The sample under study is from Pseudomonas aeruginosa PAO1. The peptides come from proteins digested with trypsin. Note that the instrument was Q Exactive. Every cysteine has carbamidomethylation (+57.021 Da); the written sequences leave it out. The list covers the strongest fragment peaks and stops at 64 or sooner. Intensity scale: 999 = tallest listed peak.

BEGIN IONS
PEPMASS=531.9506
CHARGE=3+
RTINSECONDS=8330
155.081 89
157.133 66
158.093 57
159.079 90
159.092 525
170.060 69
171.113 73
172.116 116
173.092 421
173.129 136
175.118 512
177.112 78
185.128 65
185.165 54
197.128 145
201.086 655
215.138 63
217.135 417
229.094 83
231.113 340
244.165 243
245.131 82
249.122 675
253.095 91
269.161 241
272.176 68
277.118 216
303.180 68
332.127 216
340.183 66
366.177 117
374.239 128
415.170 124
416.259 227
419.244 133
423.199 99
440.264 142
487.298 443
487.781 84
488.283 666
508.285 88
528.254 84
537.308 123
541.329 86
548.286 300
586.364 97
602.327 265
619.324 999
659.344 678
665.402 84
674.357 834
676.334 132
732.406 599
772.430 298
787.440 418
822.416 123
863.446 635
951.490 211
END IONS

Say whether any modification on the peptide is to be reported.
No.

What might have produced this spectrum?
DLHGLSAQLGDALQR (99%)

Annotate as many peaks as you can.
158.093 y1-NH3, 175.118 y1, 303.180 y2, 366.177 b3, 416.259 y3, 423.199 b4, 487.298 y4, 602.327 y5, 659.344 y6, 674.357 y13-H2O(2+), 676.334 b7-H2O, 772.430 y7, 822.416 b8

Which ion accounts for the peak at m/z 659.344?
The ion y6 accounts for m/z 659.344: the last 6 residues (GDALQR), charge 1+.

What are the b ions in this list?
b3, b4 and b8.